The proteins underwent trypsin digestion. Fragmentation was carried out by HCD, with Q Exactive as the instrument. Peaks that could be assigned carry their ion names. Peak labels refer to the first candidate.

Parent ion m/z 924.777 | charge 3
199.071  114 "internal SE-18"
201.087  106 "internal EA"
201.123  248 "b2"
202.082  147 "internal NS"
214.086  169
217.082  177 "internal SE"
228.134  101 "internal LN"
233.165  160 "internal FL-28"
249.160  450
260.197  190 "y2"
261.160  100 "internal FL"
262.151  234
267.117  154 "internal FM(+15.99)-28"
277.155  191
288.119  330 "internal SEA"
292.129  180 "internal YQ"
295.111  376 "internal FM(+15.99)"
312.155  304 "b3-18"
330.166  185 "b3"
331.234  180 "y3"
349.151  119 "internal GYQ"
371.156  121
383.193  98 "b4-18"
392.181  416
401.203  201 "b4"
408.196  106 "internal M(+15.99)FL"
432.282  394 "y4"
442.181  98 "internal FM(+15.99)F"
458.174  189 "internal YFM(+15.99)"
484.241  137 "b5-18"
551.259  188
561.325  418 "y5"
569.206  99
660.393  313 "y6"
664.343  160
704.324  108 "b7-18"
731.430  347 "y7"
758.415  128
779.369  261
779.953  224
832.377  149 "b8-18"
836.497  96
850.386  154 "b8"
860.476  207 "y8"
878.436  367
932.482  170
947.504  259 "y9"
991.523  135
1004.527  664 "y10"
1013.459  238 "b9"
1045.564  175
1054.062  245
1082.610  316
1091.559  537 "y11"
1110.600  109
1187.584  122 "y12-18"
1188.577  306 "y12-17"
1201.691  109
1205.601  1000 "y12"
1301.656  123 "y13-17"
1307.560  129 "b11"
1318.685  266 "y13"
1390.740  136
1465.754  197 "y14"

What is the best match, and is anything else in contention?
#1 LSEATGYQYFM(+15.99)FLNSGSEAVETALK	99%

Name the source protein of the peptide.
Putrescine aminotransferase (Putrescine--2-oxoglutaricacid transaminase) (PATase) (PAT) (COPRO5265_0652, B5Y8A4, Coprothermobacter proteolyticus), residues 96 to 120.

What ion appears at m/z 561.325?
Peak at m/z 561.325, assigned y5: the last 5 residues (ETALK), charge 1+.

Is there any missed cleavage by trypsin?
Zero.

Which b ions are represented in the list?
b2, b3, b4, b8, b9 and b11.